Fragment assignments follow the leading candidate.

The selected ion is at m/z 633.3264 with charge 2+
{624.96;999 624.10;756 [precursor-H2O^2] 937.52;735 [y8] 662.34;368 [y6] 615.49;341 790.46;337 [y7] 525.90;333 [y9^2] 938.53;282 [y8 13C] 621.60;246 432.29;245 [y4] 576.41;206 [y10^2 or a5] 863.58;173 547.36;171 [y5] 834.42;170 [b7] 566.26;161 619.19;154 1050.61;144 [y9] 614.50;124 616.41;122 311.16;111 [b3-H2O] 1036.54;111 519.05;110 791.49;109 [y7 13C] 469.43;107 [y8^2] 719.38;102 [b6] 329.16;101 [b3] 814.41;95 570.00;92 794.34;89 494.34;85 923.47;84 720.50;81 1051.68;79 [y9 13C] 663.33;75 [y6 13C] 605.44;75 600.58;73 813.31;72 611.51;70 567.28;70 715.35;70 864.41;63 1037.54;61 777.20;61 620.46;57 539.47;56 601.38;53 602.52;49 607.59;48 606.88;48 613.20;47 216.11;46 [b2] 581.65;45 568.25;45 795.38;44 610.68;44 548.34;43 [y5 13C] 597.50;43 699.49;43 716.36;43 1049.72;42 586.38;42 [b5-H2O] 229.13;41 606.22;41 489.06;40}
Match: NTIFKDDSIGR, probability 99%
Modified residues: none; Molecular formula: C54H88N16O19; Species: Clostridioides difficile; Observed mass: 1264.638 Da

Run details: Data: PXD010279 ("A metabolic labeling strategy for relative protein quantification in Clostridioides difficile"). Species: Clostridioides difficile 630. Sample details: strain: 630Δerm; material: cells; extract: cytosolic protein fraction; medium: brain heart infusion (BHI) complex medium; time: late exponential phase; internal standard: 15N-labelled cells grown on 15N-CDCM. Digestion: trypsin. Fragmentation by CID; spectra measured on LTQ Orbitrap Velos. MS2 resolution: low (0.5 m/z tolerance).